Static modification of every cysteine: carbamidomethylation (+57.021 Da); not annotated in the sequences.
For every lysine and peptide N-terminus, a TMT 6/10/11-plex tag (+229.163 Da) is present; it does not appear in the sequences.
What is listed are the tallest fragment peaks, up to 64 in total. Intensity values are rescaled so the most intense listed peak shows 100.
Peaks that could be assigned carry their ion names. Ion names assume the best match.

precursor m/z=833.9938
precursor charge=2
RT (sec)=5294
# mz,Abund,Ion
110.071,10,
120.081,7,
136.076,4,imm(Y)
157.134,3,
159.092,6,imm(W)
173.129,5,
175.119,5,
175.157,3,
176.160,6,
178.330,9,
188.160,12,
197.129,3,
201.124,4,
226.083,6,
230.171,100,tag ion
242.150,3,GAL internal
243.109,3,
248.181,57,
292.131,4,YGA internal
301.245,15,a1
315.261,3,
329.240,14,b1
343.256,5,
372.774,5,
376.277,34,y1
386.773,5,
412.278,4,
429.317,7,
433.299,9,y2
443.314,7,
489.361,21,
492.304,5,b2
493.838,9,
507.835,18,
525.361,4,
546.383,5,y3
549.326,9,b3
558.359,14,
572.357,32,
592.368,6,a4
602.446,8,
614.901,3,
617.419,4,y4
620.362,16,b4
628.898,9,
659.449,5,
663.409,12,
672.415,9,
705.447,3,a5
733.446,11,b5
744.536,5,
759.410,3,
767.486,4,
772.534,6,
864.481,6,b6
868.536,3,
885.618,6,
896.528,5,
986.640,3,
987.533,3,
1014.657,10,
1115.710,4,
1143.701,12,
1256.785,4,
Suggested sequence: VYGALMWALGK, 99%
Bond coverage: 10 of 10
Taxon: Homo sapiens
Residues whose order the peaks leave open: none

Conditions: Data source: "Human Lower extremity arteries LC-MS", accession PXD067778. The sample was prepared from Homo sapiens. Sample details: material: lower extremity artery. enzyme=trypsin. Data were collected with HCD fragmentation on TripleTOF 5600.